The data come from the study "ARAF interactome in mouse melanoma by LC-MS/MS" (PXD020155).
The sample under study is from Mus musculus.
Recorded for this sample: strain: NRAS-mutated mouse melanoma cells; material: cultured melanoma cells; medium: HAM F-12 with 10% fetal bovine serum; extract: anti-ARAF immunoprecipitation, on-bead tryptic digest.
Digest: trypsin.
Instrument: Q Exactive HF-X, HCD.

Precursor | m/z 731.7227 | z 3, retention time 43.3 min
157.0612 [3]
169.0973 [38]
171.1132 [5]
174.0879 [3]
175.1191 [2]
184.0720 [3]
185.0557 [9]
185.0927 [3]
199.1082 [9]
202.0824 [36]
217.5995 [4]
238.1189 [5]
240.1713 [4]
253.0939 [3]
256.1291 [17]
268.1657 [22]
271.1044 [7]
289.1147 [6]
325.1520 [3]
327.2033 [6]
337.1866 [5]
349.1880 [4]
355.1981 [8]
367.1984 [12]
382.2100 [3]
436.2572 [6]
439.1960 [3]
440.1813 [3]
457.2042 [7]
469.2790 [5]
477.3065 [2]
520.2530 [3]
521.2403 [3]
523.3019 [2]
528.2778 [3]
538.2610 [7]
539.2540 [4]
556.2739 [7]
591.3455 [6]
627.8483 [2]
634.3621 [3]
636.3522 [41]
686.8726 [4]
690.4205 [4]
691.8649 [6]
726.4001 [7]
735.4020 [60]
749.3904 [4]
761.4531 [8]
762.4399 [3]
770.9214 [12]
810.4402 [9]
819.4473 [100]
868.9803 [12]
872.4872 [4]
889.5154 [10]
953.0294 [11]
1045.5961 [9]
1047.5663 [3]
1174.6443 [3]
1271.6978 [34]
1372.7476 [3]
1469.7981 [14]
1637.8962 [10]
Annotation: 169.0973 int. PA; 171.1132 int. AV; 174.0879 a2; 184.0720 b2-18; 185.0557 b2-17; 185.0927 int. SP; 199.1082 int. PT; 202.0824 b2; 238.1189 int. SPA-18; 256.1291 int. SPA; 268.1657 int. PAV; 271.1044 b3-18; 289.1147 b3; 355.1981 int. SPAV; 367.1984 int. PAPT; 436.2572 y8-18^2; 439.1960 b5-18; 440.1813 b5-17; 457.2042 b5; 477.3065 y4; 523.3019 y10^2; 528.2778 a6; 538.2610 b6-18; 556.2739 b6; 591.3455 y5; 636.3522 y12^2; 686.8726 y13^2; 690.4205 y6; 726.4001 y14-18^2; 735.4020 y14^2; 761.4531 y7; 770.9214 y15^2; 810.4402 y16-18^2; 819.4473 y16^2; 868.9803 y17^2; 872.4872 y8-17; 889.5154 y8; 953.0294 y19^2; 1045.5961 y10; 1174.6443 y11; 1271.6978 y12; 1372.7476 y13; 1469.7981 y14; 1637.8962 y16
Ranking:
* NSSPAVPAPTPEGVQAVNTTKK 0.99
Mods: none
Monoisotopic mass: 2192.1437 Da
Matched intensity: 89%
Backbone bonds with an ion: 15 of 21
Source protein: Treacle protein (Tcof1, O08784)
Location: 851-872
Measured neutral mass: 2192.146 Da